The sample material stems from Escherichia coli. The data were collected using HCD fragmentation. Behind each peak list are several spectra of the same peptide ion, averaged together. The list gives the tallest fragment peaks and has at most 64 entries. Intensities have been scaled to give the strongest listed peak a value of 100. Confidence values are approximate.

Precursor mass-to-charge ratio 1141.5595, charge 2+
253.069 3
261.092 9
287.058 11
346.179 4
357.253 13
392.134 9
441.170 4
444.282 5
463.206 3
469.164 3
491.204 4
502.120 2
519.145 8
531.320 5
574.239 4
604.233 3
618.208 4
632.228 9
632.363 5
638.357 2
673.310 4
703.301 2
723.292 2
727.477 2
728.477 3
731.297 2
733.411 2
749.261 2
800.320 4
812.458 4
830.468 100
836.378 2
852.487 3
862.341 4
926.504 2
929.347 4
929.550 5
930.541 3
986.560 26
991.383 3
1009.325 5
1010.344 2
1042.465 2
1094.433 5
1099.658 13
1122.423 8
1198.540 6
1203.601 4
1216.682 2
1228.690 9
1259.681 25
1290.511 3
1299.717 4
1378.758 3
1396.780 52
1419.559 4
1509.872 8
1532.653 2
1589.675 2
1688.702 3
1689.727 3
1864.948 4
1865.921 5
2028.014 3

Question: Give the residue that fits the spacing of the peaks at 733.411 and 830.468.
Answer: Gap of 97.057 observed, consistent with residue mass 97.053 for proline (P).

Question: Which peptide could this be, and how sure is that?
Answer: MEM[+15.9949]VYCLPAELGVPTTSSPLK (98%)

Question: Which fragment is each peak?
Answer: y3 (357.253), y4 (444.282), y5 (531.320), y6 (632.363), y7 (733.411), y8 (830.468), y9 (929.550), y10 (986.560), y11 (1099.658), y12 (1228.690), y13 (1299.717), y14 (1396.780), y15 (1509.872), b2 (261.092), y8-H2O (812.458), y14-H2O (1378.758), y9 iso1 (930.541)

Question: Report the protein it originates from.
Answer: Arginine repressor (argR, P0A6D0), residues 63 to 83.

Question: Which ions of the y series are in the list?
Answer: y3, y4, y5, y6, y7, y8, y9, y10, y11, y12, y13, y14 and y15.

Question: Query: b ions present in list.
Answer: b2.

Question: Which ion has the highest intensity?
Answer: The peak at m/z 830.468 is assigned to y8, which represents the last 8 residues (PTTSSPLK), charge 1+.